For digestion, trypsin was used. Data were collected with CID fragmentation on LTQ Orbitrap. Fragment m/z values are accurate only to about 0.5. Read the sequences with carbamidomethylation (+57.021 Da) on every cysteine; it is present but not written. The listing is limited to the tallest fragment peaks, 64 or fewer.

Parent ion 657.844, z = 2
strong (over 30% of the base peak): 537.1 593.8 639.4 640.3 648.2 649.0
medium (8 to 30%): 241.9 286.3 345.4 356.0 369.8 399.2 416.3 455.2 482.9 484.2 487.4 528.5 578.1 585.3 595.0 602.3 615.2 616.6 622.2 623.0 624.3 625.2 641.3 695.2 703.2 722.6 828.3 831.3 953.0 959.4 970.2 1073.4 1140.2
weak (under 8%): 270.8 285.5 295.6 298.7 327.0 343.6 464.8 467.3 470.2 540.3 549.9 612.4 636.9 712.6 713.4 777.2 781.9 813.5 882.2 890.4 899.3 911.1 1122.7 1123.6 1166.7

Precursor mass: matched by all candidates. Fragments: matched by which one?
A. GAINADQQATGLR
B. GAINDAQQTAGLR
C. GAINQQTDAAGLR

C, namely GAINQQTDAAGLR. Counting the matched b and y ions gives 9 for A, 11 for B and 19 for C.

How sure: very high
Explained peaks: b3 at 241.9 | y3-H2O at 327.0 | b4 at 356.0 | y4-NH3 at 399.2 | y4 or y8^2 at 416.3 | y5-NH3 at 470.2 | b5 at 484.2 | y5 at 487.4 | y10^2 at 537.1 | y11^2 at 593.8 | y6 at 602.3 | b6 at 612.4 | p-H2O^2 at 649.0 | b7-H2O at 695.2 | y7 at 703.2 | b7 at 713.4 | y8-H2O at 813.5 | b8 at 828.3 | y8 at 831.3 | b9-NH3 at 882.2 | b9 at 899.3 | y9 at 959.4 | b10 at 970.2 | y10 at 1073.4